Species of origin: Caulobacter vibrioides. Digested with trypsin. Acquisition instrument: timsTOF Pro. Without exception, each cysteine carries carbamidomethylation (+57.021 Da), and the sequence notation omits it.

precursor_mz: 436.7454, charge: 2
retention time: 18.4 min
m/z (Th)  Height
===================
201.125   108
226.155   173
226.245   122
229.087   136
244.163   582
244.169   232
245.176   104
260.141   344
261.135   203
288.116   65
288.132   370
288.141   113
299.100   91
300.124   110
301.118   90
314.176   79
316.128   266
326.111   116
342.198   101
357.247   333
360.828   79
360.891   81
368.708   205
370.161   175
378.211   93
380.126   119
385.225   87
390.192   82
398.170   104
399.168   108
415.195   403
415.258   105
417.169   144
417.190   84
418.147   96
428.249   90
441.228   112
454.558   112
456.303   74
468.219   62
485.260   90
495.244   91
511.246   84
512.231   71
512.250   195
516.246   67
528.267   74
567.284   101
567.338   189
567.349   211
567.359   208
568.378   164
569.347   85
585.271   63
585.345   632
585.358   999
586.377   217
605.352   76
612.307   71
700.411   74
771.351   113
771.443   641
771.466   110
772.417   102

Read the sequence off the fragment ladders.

Since the precursor at m/z 436.7454 has charge 2+, its neutral mass is 871.476 Da.

y ladder (C-terminus first), start = water + proton (19.018):
y2 244.163: +225.145 = a gap that fits K + P (order open)
y3 357.247: +113.084 = L/I
y5 585.358: +228.111 = a gap that fits D + L/I, or E + V, or M + P (order open)
y6 771.443: +186.085 = W
How far from the last y ion to MH+? 101.04 = T

b ladder (N-terminus first), start = proton (1.007):
b2 288.132: +287.125 = a gap that fits M + R, or T + W (order open)
b3 417.169: +129.037 = E
b4 516.246: +99.077 = V
From the final b ion to the whole peptide (MH+ minus water): 338.23 = residues left unassigned

From these steps alone: TWEVL[225.145 Da]. L = Leu or Ile.

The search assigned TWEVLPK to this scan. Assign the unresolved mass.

- PK: calculated 225.148, observed 225.145
The whole peptide comes to 871.480 Da, against 871.476 measured.

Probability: 98%
Assigned peaks: 226.16: y2-H2O | 244.16: y2 | 260.14: a2 | 288.13: b2 | 342.20: internal EVL | 357.25: y3 | 399.17: b3-H2O | 415.20: internal WEV | 417.17: b3 | 516.25: b4 | 567.35: y5-H2O | 585.36: y5 | 771.44: y6